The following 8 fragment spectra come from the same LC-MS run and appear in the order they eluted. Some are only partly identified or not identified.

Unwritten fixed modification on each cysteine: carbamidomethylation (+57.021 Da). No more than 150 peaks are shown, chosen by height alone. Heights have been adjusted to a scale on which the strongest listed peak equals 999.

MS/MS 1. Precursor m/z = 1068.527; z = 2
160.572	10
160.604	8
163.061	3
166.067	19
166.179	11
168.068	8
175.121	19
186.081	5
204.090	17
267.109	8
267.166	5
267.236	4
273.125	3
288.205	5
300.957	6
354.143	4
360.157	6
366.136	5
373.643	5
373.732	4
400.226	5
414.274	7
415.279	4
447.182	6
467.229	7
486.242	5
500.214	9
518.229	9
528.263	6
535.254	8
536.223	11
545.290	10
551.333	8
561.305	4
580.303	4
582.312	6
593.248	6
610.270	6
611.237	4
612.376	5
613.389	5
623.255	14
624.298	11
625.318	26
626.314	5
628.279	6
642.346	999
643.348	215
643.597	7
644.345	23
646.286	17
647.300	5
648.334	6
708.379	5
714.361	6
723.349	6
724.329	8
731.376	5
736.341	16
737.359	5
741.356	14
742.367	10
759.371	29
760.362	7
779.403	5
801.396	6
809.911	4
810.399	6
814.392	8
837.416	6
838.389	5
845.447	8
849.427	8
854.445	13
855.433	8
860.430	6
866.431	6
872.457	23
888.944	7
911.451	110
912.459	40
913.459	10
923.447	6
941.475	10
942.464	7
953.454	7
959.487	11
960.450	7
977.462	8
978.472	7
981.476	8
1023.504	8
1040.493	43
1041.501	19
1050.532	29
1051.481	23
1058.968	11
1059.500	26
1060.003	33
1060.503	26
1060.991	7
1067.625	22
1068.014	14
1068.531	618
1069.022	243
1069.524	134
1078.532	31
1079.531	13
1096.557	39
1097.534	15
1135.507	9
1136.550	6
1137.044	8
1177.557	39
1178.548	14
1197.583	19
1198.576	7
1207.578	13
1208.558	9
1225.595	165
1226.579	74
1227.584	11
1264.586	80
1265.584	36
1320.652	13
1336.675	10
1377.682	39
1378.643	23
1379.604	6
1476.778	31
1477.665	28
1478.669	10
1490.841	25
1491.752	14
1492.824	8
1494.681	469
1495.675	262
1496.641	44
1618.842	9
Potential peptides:
1. SSGQSAQLLSHEPGDPPCLR (highly likely, 90%)
Formula: C88H142N28O32S; Theoretical neutral mass: 2135.0066 Da; Matched intensity: 46%; Order not shown by the fragments: S1-Q4, S5-A6, G14-D15, P17-C18
Fragment assignments: 175.121: y1, 273.125: SGQ internal, 288.205: y2, 354.143: SHE internal, 360.157: b4, 400.226: SAQL internal, 467.229: LSHE internal, 500.214: b6-H2O, 518.229: b6, 528.263: y4-NH3, 545.290: y4, 625.318: y5-NH3, 628.279: b7-H2O, 642.346: y5, 643.348: y5 M+1, 644.345: y5 M+2, 646.286: b7, 731.376: a8, 741.356: b8-H2O, 759.371: b8, 801.396: y14-NH3^2+, 809.911: y14^2+, 814.392: y7, 854.445: b9-H2O, 855.433: b9-NH3, 872.457: b9, 888.944: y16^2+, 911.451: y8, 912.459: y8 M+1, 913.459: y8 M+2, 941.475: b10-H2O, 942.464: b10-NH3, 959.487: b10, 981.476: b19^2+, 1040.493: y9, 1041.501: y9 M+1, 1078.532: b11-H2O, 1079.531: b11-H2O M+1, 1096.557: b11, 1177.557: y10, 1207.578: b12-H2O, 1208.558: b12-NH3, 1225.595: b12, 1264.586: y11, 1265.584: y11 M+1, 1377.682: y12, 1477.665: b15-NH3, 1478.669: b15-NH3 M+1

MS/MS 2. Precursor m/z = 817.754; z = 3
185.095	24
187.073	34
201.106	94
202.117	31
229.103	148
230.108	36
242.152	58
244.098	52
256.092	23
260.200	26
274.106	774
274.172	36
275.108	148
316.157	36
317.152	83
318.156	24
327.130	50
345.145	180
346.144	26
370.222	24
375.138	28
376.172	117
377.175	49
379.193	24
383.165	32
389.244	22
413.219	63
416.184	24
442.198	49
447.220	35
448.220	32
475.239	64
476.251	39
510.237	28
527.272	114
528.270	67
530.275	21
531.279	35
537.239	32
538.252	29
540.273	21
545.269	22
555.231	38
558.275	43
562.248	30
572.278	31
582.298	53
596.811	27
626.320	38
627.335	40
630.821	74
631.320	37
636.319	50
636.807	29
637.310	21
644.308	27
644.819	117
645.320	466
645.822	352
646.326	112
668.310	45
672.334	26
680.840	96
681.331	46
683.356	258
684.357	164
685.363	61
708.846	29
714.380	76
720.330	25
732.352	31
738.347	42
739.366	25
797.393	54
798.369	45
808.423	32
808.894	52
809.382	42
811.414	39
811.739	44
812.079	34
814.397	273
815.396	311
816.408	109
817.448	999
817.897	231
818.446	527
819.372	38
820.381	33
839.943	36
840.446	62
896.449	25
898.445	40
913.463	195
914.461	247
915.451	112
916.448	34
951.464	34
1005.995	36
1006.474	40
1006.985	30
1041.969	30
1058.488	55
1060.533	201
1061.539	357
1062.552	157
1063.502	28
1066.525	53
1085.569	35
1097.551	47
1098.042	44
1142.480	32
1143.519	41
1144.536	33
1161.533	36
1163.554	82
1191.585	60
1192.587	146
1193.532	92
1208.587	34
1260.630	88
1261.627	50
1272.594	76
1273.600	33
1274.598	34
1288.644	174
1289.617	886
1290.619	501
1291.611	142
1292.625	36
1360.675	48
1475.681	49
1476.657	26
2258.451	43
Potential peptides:
1. TSQPETAVIYTPQENFEIGQAK (about even, 60%)
Fragment assignments: 202.117: y4^2+, 317.152: b3, 318.156: b3 M+1, 582.298: y10^2+, 627.335: y6-H2O, 630.821: y11^2+, 631.320: y11^2+ M+1, 672.334: y12-H2O^2+, 681.331: y12^2+, 814.397: b8, 1163.554: y10, 1191.585: b11, 1260.630: y11, 1261.627: y11 M+1, 1288.644: b12

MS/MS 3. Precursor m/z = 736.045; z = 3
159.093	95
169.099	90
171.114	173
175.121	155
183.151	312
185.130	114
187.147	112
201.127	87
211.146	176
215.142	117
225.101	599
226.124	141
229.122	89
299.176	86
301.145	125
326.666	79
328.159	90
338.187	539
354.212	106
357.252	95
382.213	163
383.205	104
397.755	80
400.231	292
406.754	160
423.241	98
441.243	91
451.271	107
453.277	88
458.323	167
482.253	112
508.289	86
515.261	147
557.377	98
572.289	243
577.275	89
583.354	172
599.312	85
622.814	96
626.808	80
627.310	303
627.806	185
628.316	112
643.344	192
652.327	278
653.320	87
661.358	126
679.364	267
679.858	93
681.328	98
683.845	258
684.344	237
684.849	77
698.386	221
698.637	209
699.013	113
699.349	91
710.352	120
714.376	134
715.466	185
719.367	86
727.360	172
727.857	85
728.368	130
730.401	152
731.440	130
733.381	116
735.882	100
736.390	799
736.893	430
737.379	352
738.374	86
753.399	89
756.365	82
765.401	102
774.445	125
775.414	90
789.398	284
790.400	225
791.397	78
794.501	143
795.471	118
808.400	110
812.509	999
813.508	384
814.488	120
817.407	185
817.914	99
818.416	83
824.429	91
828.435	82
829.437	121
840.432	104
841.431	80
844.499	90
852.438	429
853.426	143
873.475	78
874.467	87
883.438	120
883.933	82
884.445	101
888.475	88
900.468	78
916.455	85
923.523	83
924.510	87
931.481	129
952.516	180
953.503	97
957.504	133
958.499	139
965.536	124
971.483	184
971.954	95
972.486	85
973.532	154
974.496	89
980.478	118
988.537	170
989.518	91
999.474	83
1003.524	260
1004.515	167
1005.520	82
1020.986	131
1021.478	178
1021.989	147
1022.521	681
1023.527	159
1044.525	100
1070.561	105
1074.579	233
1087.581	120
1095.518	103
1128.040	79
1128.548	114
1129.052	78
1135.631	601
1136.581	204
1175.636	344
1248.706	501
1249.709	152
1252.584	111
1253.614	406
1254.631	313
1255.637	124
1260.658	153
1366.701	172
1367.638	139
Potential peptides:
1. LPTEWNVLGTDQSLHDAGPR (almost certain, 99%)
Formula: C96H148N28O32; Theoretical neutral mass: 2205.0814 Da; Matched intensity: 18%; Order not shown by the fragments: L1-P2, T3-E4, G9-T10, A17-P19
Fragment assignments: 159.093: imm W, 175.121: y1, 183.151: a2, 211.146: b2, 326.666: y6^2+, 383.205: y7^2+, 400.231: y4, 441.243: b4, 515.261: y5, 627.310: b5, 628.316: b5 M+1, 652.327: y6, 683.845: y13^2+, 684.344: y13^2+ M+1, 684.849: y13^2+ M+2, 733.381: y14^2+, 765.401: y7, 840.432: b7, 841.431: b7 M+1, 852.438: y8, 883.438: y16^2+, 883.933: y16^2+ M+1, 953.503: b8, 980.478: y9, 1095.518: y10, 1253.614: y12, 1366.701: y13

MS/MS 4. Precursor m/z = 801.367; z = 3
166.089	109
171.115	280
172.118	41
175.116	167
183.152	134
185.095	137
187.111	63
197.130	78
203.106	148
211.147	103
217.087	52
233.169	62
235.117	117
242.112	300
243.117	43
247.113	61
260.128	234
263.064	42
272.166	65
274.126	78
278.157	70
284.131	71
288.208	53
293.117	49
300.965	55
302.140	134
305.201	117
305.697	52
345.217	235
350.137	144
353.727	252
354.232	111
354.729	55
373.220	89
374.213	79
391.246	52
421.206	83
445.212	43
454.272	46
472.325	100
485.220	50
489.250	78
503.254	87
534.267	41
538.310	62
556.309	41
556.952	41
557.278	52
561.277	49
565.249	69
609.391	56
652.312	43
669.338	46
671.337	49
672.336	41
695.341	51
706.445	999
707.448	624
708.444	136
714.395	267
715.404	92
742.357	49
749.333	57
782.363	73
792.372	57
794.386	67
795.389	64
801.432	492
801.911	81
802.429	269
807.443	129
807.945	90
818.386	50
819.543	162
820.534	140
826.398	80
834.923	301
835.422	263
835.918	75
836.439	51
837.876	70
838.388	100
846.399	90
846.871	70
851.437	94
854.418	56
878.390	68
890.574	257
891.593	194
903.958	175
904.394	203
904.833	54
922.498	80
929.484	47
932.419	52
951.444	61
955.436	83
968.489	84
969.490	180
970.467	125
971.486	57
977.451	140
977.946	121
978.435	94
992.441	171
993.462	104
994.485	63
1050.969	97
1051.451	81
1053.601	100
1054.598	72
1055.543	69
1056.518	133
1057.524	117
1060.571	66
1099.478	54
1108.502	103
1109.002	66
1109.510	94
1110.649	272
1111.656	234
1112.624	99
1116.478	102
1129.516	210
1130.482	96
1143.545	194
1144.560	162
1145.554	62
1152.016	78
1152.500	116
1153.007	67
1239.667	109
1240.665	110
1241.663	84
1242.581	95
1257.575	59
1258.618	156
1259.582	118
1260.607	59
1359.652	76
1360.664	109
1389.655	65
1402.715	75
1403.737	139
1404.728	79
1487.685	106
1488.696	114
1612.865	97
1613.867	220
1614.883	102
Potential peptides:
1. VSDFFDQSSFLHNEMEWQR (highly likely, 90%)
Formula: C107H148N28O34S; Theoretical neutral mass: 2401.0433 Da; Matched intensity: 13%; Order not shown by the fragments: F5-D6, M15-E16, W17-Q18
Fragment assignments: 175.116: y1, 187.111: b2, 284.131: b3-H2O, 302.140: b3, 489.250: y3, 565.249: y8^2+, 695.341: y10^2+, 749.333: y5, 782.363: y12^2+, 837.876: y13-NH3^2+, 846.399: y13^2+, 878.390: y6, 977.451: y15^2+, 977.946: y15^2+ M+1, 992.441: y7, 1050.969: y16^2+, 1099.478: y17-H2O^2+, 1108.502: y17^2+, 1109.002: y17^2+ M+1, 1109.510: y17^2+ M+2, 1129.516: y8, 1152.016: y18^2+, 1242.581: y9, 1389.655: y10
Likely also present: TTGIVM(ox)DSGDGVTHTVPIYEGYALPHAILR/4 at m/z 800.67, with 203.106: b2, 260.128: b3, 288.208: y2, 472.325: y4, 609.391: y5, 706.445: y6, 1110.649: y10

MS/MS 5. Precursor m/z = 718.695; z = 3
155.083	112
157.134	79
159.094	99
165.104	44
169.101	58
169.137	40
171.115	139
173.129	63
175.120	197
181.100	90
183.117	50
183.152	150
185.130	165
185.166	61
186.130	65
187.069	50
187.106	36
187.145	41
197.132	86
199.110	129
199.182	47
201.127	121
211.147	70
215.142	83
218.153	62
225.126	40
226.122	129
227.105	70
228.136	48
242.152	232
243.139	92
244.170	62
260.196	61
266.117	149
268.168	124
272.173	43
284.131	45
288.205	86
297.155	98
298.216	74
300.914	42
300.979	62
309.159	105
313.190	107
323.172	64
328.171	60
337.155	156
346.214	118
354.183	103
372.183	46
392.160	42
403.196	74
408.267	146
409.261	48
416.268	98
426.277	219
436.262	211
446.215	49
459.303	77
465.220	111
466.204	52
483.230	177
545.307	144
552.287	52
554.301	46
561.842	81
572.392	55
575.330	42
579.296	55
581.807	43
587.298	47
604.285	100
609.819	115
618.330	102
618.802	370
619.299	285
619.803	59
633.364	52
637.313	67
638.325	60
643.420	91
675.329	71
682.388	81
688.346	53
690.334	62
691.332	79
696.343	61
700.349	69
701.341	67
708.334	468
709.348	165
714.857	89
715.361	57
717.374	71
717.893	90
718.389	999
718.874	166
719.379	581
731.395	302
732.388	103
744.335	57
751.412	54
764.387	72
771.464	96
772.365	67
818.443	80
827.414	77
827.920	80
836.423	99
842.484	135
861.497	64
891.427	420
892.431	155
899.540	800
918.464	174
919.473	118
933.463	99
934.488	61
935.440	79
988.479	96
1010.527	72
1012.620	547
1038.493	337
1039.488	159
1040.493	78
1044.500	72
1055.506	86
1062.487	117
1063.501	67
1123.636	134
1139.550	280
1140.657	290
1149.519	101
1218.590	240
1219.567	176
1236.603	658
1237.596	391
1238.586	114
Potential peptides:
1. EGPAQPGAPLPTFCWEQIR (almost certain, 99%)
Formula: C97H144N26O28S; Theoretical neutral mass: 2153.0364 Da; Matched intensity: 39%; Order not shown by the fragments: E1-P3, A4-Q5, P6-A8
Fragment assignments: 159.094: imm W, 175.120: y1, 226.122: GPA internal, 266.117: b3-H2O, 284.131: b3, 288.205: y2, 323.172: PGAP internal, 337.155: b4-H2O, 354.183: GPAQ internal, 416.268: y3, 436.262: PGAPL internal, 446.215: y6^2+, 465.220: b5-H2O, 466.204: b5-NH3, 483.230: b5, 545.307: y4, 618.802: y9^2+, 619.299: y9^2+ M+1, 619.803: y9^2+ M+2, 675.329: y10^2+, 690.334: b8-H2O, 708.334: b8, 714.857: y11-H2O^2+, 715.361: y11-H2O^2+ M+1, 731.395: y5, 827.414: y14-H2O^2+, 827.920: y14-H2O^2+ M+1, 836.423: y14^2+, 891.427: y6, 892.431: y6 M+1, 918.464: b10, 919.473: b10 M+1, 1038.493: y7, 1039.488: y7 M+1, 1040.493: y7 M+2, 1139.550: y8, 1218.590: y9-H2O, 1219.567: y9-NH3, 1236.603: y9, 1237.596: y9 M+1
Likely also present: LAIQLGAQALLGAAK/2 at m/z 719.45, with 185.130: b2, 218.153: y2, 298.216: b3, 346.214: y4, 426.277: b4, 643.420: y7, 899.540: y10, 1012.620: y11

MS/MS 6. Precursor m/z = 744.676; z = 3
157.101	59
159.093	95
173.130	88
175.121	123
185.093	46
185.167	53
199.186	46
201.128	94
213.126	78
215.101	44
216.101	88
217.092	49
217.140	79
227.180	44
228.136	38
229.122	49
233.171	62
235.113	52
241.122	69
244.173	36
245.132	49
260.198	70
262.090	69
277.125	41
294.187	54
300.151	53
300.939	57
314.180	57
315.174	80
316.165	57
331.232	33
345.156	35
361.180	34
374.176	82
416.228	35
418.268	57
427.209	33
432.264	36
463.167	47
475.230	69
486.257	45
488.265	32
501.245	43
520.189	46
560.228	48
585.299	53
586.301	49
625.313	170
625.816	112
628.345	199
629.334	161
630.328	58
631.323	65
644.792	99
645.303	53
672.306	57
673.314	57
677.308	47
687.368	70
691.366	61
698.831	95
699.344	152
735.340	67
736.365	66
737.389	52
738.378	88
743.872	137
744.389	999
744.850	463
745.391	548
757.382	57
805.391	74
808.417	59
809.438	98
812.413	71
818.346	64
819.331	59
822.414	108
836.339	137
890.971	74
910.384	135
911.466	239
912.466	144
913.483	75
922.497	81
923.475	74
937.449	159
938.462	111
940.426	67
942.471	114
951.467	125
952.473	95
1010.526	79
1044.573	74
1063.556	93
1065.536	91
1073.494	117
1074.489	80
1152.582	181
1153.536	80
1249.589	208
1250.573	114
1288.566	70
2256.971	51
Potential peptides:
1. TCSNPFEFPSQDMCLSALK (highly likely, 90%)
Formula: C95H146N24O32S3; Theoretical neutral mass: 2230.9697 Da; Matched intensity: 13%; Order not shown by the fragments: T1-C2, S3-N4, P5-E7, P9-Q11, M13-L15, L18-K19
Fragment assignments: 260.198: y2, 262.090: b2, 331.232: y3, 418.268: y4, 463.167: b4, 625.313: y11^2+, 625.816: y11^2+ M+1, 698.831: y12^2+, 805.391: y7-NH3, 822.414: y7, 836.339: b7, 937.449: y8, 1249.589: y11

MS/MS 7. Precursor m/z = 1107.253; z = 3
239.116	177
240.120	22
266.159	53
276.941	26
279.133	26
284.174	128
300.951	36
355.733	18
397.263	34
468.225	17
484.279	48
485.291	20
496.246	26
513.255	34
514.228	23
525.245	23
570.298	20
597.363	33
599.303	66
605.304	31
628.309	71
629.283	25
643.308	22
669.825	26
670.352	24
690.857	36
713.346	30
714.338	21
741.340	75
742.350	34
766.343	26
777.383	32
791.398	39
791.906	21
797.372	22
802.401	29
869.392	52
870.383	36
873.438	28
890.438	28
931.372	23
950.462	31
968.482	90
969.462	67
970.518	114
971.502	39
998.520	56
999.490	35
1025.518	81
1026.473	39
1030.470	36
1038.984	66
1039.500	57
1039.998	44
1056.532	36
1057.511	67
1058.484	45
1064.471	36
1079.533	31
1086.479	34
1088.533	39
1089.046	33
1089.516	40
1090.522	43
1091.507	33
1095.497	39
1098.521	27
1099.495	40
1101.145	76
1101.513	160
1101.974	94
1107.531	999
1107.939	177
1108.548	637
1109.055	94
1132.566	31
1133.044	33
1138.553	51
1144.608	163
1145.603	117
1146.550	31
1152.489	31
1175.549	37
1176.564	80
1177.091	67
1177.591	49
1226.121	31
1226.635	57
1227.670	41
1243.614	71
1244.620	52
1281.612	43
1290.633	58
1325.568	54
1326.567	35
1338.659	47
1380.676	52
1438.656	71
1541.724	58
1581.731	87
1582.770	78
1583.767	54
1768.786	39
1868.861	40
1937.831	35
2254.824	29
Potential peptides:
1. HTSTSNIQVGLAELTSVSNHVSSPFELSIHK (almost certain, 99%)
Formula: C144H231N41O49; Theoretical neutral mass: 3318.6844 Da; Matched intensity: 24%; Order not shown by the fragments: H1-T2, S3-S5, N6-I7, L11-A12, L14-V17, S18-N19, H20-V21, P24-E26, H30-K31
Fragment assignments: 239.116: b2, 240.120: b2 M+1, 266.159: y2-H2O, 284.174: y2, 397.263: y3, 484.279: y4, 513.255: b10^2+, 514.228: b5, 597.363: y5, 605.304: b12^2+, 669.825: b13^2+, 690.857: y12^2+, 741.340: b7, 742.350: b7 M+1, 791.398: y14^2+, 791.906: y14^2+ M+1, 869.392: b8, 950.462: b9-H2O, 968.482: b9, 970.518: y8, 1025.518: b10, 1079.533: b21-H2O^2+, 1088.533: b21^2+, 1144.608: y10, 1145.603: y10 M+1, 1226.121: y23^2+, 1226.635: y11-NH3, 1338.659: b13

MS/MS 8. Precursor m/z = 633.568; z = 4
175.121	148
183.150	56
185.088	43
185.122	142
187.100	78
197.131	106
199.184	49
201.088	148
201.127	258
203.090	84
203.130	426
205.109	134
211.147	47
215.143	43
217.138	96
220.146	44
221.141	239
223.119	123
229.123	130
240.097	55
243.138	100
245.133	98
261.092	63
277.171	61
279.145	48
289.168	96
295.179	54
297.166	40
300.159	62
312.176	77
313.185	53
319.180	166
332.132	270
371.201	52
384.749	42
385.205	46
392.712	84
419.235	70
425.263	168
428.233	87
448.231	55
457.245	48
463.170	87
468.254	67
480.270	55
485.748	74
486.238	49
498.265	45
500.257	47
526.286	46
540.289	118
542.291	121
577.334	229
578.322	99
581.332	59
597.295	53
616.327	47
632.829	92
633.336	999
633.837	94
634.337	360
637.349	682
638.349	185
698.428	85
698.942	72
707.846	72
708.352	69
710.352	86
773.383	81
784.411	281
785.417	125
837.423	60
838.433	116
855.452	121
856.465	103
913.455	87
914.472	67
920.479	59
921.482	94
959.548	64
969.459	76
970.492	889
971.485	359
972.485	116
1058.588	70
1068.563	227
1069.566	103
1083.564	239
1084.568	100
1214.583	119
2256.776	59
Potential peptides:
1. QKDLLEQMMAEMIGEFPDLHR (almost certain, 99%)
Formula: C109H175N29O34S3; Theoretical neutral mass: 2530.2018 Da; Matched intensity: 45%; Order not shown by the fragments: Q1-L4, L5-Q7, A10-E11
Fragment assignments: 175.121: y1, 201.088: AE internal, 217.138: MI-CO internal, 243.138: b4^2+, 245.133: MI internal, 261.092: EM internal, 300.159: IGE internal, 312.176: y2, 319.180: y5^2+, 332.132: MAE internal, 392.712: y6^2+, 419.235: b7-H2O^2+, 425.263: y3, 428.233: b7^2+, 448.231: y7-H2O^2+, 463.170: MMAE internal, 468.254: b4-NH3, 485.748: y8^2+, 540.289: y4, 542.291: y9^2+, 581.332: b5-NH3, 637.349: y5, 638.349: y5 M+1, 707.846: y12^2+, 708.352: y12^2+ M+1, 784.411: y6, 785.417: y6 M+1, 838.433: b7-NH3, 855.452: b7, 913.455: y7, 969.459: b8-NH3, 970.492: y8, 1083.564: y9, 1084.568: y9 M+1, 1214.583: y10

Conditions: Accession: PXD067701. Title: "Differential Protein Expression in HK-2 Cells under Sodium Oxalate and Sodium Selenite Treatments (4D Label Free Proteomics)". The sample comes from Homo sapiens. Human proximal tubular HK-2 cells were exposed to sodium oxalate (with sodium selenite also studied) to investigate oxalate-induced injury and ferroptosis by label-free proteomics. These runs hold untreated HK-2 cells and sodium oxalate-treated cells, three replicates each. Experimental condition: strain: HK-2; material: cells. Proteins were digested with trypsin. Data were collected with HCD fragmentation on Q Exactive.